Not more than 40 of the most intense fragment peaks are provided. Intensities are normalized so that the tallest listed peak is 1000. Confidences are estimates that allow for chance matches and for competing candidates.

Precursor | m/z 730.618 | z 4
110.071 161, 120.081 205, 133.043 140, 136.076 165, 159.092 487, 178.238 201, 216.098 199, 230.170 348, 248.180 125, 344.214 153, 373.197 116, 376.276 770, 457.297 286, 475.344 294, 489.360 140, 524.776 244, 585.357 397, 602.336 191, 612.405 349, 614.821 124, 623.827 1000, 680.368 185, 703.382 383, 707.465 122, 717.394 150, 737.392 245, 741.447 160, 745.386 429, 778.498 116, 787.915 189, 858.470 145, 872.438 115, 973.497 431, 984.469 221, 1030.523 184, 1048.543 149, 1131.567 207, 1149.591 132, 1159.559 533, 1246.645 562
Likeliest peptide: (+229.16)-NIQC(+57.02)IDGEWTNLPTC(+57.02)FEHVK(+229.16)
Confidence in the match: very high, 99%
Lower-ranked matches: none
Mods: a TMT 6/10/11-plex tag on the N-terminus, carbamidomethylation on C4, carbamidomethylation on C15 and a TMT 6/10/11-plex tag on K20
Calculated monoisotopic mass: 2918.4461 Da
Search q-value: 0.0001
Protein: Sushi domain-containing protein (CFHR5, A0ABI7W737)
Residues: 248-267
Observed mass: 2918.443 Da
Order taken from the database: C15-F16
Fragment assignments: [(110.071, "imm. H"), (120.081, "imm. F"), (133.043, "imm. C(cam)"), (159.092, "imm. W"), (216.098, "int TN"), (230.170, "intact tag"), (344.214, "b1"), (376.276, "y1"), (457.297, "b2"), (475.344, "y2"), (524.776, "y6++"), (585.357, "b3"), (612.405, "y3"), (614.821, "y8-H2O++"), (623.827, "y8++"), (680.368, "y9++"), (717.394, "a4"), (737.392, "y10++"), (741.447, "y4"), (745.386, "b4"), (787.915, "y11++"), (858.470, "b5"), (872.438, "y12-NH3++"), (973.497, "b6"), (1030.523, "b7"), (1048.543, "y6"), (1131.567, "a8"), (1149.591, "y7"), (1159.559, "b8"), (1246.645, "y8")]

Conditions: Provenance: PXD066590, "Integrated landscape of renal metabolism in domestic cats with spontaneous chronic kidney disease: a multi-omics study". The sample material stems from Felis catus. Experimental condition: material: kidney medulla. Proteins were subjected to digestion with trypsin. The spectra were recorded on Orbitrap Fusion Lumos.